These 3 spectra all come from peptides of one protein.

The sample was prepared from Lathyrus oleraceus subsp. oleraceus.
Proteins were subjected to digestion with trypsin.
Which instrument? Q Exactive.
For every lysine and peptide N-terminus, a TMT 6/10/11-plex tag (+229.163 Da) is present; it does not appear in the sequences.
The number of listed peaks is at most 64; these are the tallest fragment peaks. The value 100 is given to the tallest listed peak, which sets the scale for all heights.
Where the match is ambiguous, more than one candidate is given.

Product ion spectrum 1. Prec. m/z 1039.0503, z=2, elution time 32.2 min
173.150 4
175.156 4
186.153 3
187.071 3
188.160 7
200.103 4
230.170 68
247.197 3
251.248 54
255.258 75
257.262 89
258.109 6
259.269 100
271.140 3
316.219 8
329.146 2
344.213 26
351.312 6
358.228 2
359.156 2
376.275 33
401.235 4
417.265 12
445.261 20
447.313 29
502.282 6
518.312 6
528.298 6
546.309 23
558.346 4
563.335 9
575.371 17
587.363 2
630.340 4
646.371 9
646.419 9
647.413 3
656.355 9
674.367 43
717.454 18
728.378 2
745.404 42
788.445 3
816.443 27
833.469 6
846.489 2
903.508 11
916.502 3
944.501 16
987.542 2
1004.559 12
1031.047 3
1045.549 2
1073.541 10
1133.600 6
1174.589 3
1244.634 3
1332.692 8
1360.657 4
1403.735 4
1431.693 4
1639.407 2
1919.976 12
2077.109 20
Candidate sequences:
  NTTQAAQETGEAAQAK - very strong, 99%
Marked peaks:
* 187.071 = int GE
* 200.103 = int QA
* 230.170 = whole tag
* 258.109 = int QE
* 271.140 = int QAA
* 316.219 = a1
* 329.146 = int AQE
* 344.213 = b1
* 359.156 = int QET
* 376.275 = y1
* 417.265 = a2
* 445.261 = b2
* 447.313 = y2
* 518.312 = a3
* 528.298 = b3-H2O
* 546.309 = b3
* 558.346 = y3-NH3
* 575.371 = y3
* 646.371 = a4
* 656.355 = b4-H2O
* 674.367 = b4
* 728.378 = b5-NH3
* 745.404 = b5
* 788.445 = a6
* 816.443 = b6
* 846.489 = y6
* 903.508 = y7
* 916.502 = a7
* 944.501 = b7
* 1004.559 = y8
* 1045.549 = a8
* 1073.541 = b8
* 1133.600 = y9
* 1174.589 = b9
* 1244.634 = y10-NH3
* 1332.692 = y11
* 1360.657 = b11
* 1403.735 = y12
* 1431.693 = b12

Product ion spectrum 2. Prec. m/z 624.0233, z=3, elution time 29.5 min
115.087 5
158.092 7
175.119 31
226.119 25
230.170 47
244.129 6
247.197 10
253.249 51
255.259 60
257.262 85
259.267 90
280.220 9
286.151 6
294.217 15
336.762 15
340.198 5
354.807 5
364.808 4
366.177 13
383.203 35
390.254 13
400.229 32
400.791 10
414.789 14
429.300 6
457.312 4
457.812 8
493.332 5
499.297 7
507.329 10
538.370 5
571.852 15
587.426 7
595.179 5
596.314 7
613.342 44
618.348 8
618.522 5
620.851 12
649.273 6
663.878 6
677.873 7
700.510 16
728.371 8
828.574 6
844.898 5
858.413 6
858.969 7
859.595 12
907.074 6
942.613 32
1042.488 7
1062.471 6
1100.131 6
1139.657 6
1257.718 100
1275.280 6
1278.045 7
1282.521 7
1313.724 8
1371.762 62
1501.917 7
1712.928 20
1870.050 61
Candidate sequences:
  KIQNAEDNVPQR - very strong, 99%
Marked peaks:
* 158.092 = y1-NH3
* 175.119 = y1
* 226.119 = int PQ
* 230.170 = whole tag
* 286.151 = y2-NH3
* 294.217 = b1 2+
* 383.203 = y3-NH3
* 400.229 = y3
* 414.789 = b3 2+
* 499.297 = y4
* 507.329 = b5 2+
* 571.852 = b6 2+
* 587.426 = b1
* 596.314 = y5-NH3
* 613.342 = y5
* 618.348 = prec-NH3 3+
* 620.851 = b7-NH3 2+
* 677.873 = b8-NH3 2+
* 700.510 = b2
* 728.371 = y6
* 828.574 = b3
* 942.613 = b4
* 1042.488 = y9
* 1257.718 = b7
* 1371.762 = b8
* 1870.050 = prec

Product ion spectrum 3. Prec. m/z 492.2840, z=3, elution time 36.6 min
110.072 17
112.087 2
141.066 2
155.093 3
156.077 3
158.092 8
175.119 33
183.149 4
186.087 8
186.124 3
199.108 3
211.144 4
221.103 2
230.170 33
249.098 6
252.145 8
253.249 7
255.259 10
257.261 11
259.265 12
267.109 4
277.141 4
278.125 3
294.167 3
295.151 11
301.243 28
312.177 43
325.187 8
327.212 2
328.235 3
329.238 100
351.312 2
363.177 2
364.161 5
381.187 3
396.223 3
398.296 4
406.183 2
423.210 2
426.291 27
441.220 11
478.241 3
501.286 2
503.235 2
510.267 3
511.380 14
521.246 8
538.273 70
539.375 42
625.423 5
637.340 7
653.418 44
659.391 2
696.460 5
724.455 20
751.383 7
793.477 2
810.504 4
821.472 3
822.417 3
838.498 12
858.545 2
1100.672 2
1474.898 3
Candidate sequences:
  VPLNANVPEHR - very strong, 99%
Marked peaks:
* 110.072 = immonium H
* 112.087 = immonium R-NH3
* 158.092 = y1-NH3
* 175.119 = y1
* 183.149 = int PL-CO
* 186.087 = int NA
* 211.144 = int PL
* 230.170 = whole tag
* 249.098 = int EH-H2O
* 267.109 = int EH
* 294.167 = y2-H2O
* 295.151 = y2-NH3
* 301.243 = a1
* 312.177 = y2
* 325.187 = int PLN
* 329.238 = b1
* 364.161 = int PEH
* 396.223 = int PLNA
* 398.296 = a2
* 423.210 = y3-H2O
* 426.291 = b2
* 441.220 = y3
* 510.267 = int PLNAN
* 511.380 = a3
* 521.246 = y4-NH3
* 538.273 = y4
* 539.375 = b3
* 625.423 = a4
* 637.340 = y5
* 653.418 = b4
* 696.460 = a5
* 724.455 = b5
* 751.383 = y6
* 810.504 = a6
* 821.472 = b6-NH3
* 822.417 = y7
* 838.498 = b6

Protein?
Seed biotin-containing protein sbp65 (KIW84_057597, A0A9D4X2N1, Pisum sativum).

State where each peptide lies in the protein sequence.
KIQNAEDNVPQR (17-28), VPLNANVPEHR (78-88), NTTQAAQETGEAAQAK (203-218).

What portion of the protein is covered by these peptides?
The covered part amounts to 39 of 551 residues (7%).